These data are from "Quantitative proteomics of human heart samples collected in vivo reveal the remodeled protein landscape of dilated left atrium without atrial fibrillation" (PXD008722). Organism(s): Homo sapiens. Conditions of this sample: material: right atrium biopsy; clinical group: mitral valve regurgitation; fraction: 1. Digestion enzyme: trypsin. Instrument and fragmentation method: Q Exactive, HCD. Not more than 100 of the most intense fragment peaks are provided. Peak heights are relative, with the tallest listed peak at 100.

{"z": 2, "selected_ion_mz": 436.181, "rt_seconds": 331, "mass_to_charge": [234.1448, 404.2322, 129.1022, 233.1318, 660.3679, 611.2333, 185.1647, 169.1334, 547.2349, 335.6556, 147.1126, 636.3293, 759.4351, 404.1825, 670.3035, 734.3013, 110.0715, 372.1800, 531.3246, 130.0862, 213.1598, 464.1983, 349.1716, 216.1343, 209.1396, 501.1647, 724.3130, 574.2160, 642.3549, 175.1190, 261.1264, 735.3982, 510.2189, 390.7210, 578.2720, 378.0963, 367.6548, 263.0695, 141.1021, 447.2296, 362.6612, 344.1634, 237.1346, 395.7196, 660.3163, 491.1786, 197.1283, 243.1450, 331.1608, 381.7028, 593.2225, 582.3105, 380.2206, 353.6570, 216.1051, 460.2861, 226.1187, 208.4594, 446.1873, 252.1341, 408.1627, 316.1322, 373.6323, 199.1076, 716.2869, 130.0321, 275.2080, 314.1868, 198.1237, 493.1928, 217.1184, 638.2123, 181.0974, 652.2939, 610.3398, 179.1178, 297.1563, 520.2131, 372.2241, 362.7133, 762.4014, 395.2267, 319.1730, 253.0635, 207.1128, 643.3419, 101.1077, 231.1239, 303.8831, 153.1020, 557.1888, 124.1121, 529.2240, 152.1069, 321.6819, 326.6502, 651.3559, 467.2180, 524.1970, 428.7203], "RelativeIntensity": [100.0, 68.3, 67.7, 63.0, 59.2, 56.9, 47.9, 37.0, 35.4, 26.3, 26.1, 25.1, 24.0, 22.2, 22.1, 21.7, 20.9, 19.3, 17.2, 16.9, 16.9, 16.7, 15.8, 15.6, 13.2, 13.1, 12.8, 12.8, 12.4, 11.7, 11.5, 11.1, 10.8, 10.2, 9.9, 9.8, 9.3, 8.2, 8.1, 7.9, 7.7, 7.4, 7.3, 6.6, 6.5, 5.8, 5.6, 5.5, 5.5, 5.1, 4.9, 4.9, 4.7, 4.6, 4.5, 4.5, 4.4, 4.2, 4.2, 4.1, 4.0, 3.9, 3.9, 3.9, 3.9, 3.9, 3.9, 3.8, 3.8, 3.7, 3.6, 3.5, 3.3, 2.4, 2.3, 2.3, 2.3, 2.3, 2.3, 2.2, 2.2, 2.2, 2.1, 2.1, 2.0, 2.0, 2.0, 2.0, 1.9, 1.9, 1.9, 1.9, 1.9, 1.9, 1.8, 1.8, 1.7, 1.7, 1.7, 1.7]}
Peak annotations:
147.1126	y1
234.1448	y2
349.1716	y3
464.1983	y4
611.2333	y5
724.3130	y6
362.6612	y6++
261.1264	b2
408.1627	b3
638.2123	b5
129.1022	y1-H2O
130.0862	y1-NH3
216.1343	y2-H2O
217.1184	y2-NH3
331.1608	y3-H2O
446.1873	y4-H2O
547.2349	y5-CH4SO
593.2225	y5-H2O
660.3163	y6-CH4SO
353.6570	y6-H2O++
197.1283	b2-CH4SO
344.1634	b3-CH4SO
574.2160	b5-CH4SO
233.1318	a2
404.1825	precursor-CH4SO++
378.0963	int. M(ox)DD
491.1786	int. IM(ox)DD
101.1077	immonium K
Peptide call: M(ox)IM(ox)DDSK
Probability: 0.99
PTMs: oxidation on M1 and oxidation on M3
Theoretical neutral mass: 870.3463 Da
Matched intensity: 45%
Backbone bonds with an ion: 6 of 6
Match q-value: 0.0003
Taxon: Homo sapiens
Precursor neutral mass: 870.347 Da
Residues the ladder does not order: none